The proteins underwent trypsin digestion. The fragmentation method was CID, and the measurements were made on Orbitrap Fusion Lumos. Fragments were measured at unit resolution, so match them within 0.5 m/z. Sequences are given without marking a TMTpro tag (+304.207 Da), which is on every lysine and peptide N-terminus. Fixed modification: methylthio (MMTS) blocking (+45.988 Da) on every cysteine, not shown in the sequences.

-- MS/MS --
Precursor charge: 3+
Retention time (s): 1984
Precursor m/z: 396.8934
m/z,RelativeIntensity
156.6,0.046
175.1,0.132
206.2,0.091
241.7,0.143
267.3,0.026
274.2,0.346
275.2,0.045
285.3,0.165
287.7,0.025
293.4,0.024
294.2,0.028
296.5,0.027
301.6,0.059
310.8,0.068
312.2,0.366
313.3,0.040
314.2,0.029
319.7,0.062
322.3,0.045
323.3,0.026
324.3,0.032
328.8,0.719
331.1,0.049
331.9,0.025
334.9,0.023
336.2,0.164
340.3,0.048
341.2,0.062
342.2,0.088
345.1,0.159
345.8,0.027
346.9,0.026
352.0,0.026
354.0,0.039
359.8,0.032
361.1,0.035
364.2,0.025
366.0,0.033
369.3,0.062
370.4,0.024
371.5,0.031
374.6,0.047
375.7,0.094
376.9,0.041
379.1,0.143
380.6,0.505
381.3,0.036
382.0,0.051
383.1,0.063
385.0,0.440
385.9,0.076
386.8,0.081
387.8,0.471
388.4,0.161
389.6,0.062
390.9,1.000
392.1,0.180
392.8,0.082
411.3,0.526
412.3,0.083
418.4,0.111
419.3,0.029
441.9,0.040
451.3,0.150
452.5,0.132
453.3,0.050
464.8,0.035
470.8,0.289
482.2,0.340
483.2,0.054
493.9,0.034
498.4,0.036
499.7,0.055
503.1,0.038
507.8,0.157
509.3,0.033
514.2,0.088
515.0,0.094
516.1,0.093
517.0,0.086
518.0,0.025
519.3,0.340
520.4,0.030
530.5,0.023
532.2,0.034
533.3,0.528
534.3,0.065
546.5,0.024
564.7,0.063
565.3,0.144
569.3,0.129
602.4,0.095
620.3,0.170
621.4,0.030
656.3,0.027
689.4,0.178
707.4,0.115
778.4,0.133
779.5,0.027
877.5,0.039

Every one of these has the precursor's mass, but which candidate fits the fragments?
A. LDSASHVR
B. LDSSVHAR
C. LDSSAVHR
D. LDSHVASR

C
In terms of matched b and y ions, the counts are 15 for A, 14 for B, 19 for C and 11 for D.

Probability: 99%
Fragment matches:
mz,ion
175.1,y1
206.2,y3^2
241.7,y4^2
285.3,y5^2
312.2,y2
328.8,y6^2
390.9,p-18^3
411.3,y3
412.3,y3 isotope
418.4,b1
419.3,b1 isotope
482.2,y4
483.2,y4 isotope
507.8,b7^2
533.3,b2
534.3,b2 isotope
569.3,y5
602.4,b3-18
620.3,b3
621.4,b3 isotope
656.3,y6
689.4,b4-18
707.4,b4
778.4,b5
779.5,b5 isotope
877.5,b6